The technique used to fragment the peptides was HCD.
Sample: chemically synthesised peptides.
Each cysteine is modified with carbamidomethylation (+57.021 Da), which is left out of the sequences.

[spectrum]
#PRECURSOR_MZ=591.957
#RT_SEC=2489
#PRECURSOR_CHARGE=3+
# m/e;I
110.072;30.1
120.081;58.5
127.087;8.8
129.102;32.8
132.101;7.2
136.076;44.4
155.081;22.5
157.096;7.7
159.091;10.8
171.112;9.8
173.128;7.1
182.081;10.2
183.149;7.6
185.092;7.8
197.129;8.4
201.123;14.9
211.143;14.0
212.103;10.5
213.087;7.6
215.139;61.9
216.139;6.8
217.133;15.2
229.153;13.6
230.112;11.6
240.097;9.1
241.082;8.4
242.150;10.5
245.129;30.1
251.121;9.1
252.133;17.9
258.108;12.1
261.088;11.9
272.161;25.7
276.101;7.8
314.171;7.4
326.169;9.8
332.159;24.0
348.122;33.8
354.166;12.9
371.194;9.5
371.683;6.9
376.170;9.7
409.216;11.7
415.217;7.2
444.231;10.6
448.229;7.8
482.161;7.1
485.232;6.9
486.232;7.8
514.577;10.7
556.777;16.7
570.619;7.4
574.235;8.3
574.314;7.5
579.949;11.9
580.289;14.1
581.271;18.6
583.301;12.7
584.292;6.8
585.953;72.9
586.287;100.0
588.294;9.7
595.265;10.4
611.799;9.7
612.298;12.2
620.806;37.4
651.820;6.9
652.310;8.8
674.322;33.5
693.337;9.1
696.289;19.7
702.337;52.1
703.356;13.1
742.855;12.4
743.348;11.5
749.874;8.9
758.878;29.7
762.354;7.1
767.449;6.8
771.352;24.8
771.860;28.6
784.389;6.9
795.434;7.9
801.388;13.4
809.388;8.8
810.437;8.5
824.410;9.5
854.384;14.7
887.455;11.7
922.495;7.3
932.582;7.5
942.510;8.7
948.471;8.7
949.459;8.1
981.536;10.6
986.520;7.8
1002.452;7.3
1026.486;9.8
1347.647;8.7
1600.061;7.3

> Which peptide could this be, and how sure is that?
  QELYQRFLDGDHGPV [0.99]

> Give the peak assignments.
110.072 → immonium H
120.081 → immonium F
127.087 → int. GP-CO
136.076 → immonium Y
155.081 → int. GP
197.129 → y2-H2O
215.139 → y2
230.112 → a2
240.097 → b2-H2O
241.082 → b2-NH3
258.108 → b2
272.161 → y3
354.166 → b3-NH3
371.194 → b3
409.216 → y4
448.229 → int. YQR
556.777 → y10++
581.271 → y6
585.953 → prec-H2O+++
586.287 → prec-NH3+++
588.294 → b9-H2O++
611.799 → y11-H2O++
612.298 → y11-NH3++
620.806 → y11++
674.322 → b11-H2O++
693.337 → y12-H2O++
696.289 → y7
702.337 → y12++
742.855 → b12-H2O++
743.348 → b12-NH3++
749.874 → y13-H2O++
758.878 → y13++
771.352 → b13-H2O++
771.860 → b13-NH3++
801.388 → b6-NH3
809.388 → y8
948.471 → b7-NH3
1347.647 → b11-H2O

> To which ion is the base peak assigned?
m/z 586.287 is identified as prec-NH3+++, representing the whole peptide after loss of ammonia.

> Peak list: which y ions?
y2, y3, y4, y6, y7, y8, y10, y11, y12 and y13.